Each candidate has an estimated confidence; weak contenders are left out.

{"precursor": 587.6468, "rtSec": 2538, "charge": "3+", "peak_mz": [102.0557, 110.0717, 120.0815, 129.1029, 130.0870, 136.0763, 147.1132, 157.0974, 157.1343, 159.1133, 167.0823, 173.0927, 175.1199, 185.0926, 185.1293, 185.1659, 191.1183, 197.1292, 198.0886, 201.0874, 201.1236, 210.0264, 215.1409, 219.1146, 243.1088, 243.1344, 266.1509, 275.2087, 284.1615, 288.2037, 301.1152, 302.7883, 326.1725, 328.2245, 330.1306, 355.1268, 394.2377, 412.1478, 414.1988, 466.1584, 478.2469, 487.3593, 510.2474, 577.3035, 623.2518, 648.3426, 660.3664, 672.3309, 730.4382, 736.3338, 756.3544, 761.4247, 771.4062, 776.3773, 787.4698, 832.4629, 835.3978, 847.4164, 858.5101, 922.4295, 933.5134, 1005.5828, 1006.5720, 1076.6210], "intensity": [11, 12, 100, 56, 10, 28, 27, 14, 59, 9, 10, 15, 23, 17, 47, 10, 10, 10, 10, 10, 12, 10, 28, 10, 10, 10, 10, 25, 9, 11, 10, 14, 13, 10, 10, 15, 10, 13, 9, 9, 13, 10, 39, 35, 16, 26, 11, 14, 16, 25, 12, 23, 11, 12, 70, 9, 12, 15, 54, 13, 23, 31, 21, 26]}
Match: IAEENGAAFAGGADLVKK, 99%
Elemental formula: C77H125N21O26
Calculated monoisotopic mass: 1759.9105 Da
Bond coverage: 9 of 17
Protein match: Large ribosomal subunit protein uL1m (Mrpl1, D3ZFE9)
Position in protein: 198-215
Stretches of unproven order: I1-A2, E3-A7, G12-D14, L15-V16
Marked peaks: 102.0557: Imm-E, 120.0815: Imm-F, 129.1029: y1-H2O, 130.0870: y1-NH3, 147.1132: y1, 157.1343: a2, 185.1293: b2, 243.1088: internal NGA, 275.2087: y2, 301.1152: internal ENG, 330.1306: internal AEE, 394.2377: y8++, 487.3593: y4, 730.4382: y7, 756.3544: b8, 787.4698: y8, 858.5101: y9, 1005.5828: y10, 1076.6210: y11

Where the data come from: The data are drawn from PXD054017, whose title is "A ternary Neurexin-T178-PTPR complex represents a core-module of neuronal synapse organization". Species in the dataset: Mus musculus and Rattus norvegicus. Digestion of the proteins employed trypsin. The technique used to fragment the peptides was HCD.